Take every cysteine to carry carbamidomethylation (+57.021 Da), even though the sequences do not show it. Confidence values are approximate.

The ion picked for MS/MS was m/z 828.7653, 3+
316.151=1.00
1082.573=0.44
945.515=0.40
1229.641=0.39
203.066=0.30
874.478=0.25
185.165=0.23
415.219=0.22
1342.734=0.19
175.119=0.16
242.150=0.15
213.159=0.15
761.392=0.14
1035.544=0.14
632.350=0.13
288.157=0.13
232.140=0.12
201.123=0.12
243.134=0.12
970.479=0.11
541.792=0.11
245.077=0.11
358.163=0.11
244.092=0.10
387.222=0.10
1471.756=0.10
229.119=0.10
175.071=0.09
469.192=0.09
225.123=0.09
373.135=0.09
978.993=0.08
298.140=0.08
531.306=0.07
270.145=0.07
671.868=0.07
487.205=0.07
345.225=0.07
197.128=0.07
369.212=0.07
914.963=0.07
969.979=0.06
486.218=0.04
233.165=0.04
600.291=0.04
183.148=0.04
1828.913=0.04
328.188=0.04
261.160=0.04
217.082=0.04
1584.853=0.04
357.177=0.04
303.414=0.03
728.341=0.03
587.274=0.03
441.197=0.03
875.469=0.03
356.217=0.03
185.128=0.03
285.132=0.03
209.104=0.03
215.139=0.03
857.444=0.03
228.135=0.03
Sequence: SDLVLQDELELFHALETWLGR
Conf.: 0.99
Molecular formula: C113H174N28O35
Theoretical neutral mass: 2483.2696 Da
Mass error: +1.8 ppm
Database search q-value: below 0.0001
From protein: BTB domain-containing protein (BTBD17, A0ABI8ABA5)
Measured neutral mass: 2483.274 Da
Peak labels: [(175.12, "y1"), (232.14, "y2"), (345.23, "y3"), (531.31, "y4"), (632.35, "y5"), (761.39, "y6"), (874.48, "y7"), (945.52, "y8"), (1082.57, "y9"), (541.79, "y9(2+)"), (1229.64, "y10"), (1342.73, "y11"), (671.87, "y11(2+)"), (1584.85, "y13"), (857.44, "y14(2+)"), (1828.91, "y15"), (914.96, "y15(2+)"), (978.99, "y16(2+)"), (1035.54, "y17(2+)"), (203.07, "b2"), (316.15, "b3"), (415.22, "b4"), (970.48, "y16-NH3(2+)"), (298.14, "b3-H2O"), (175.07, "a2"), (288.16, "a3"), (387.22, "a4"), (185.13, "int AL"), (185.17, "int LV-CO"), (201.12, "int DL-CO"), (209.10, "int HA"), (213.16, "int LV"), (215.14, "int EL-CO"), (217.08, "int DE-CO"), (225.12, "int EL-H2O"), (229.12, "int DL"), (233.17, "int LF-CO"), (242.15, "int LQ"), (243.13, "int EL"), (244.09, "int QD"), (245.08, "int DE"), (261.16, "int LF"), (285.13, "int FH"), (328.19, "int DLV"), (356.22, "int LEL"), (357.18, "int LQD"), (358.16, "int DEL"), (373.14, "int QDE"), (486.22, "int LQDE"), (487.21, "int DELE")]

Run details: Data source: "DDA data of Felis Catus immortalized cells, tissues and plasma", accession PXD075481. Species of origin: Felis catus. Experimental condition: material: brain tissue; health: healthy. Digest: trypsin. Instrument: Q Exactive HF, HCD.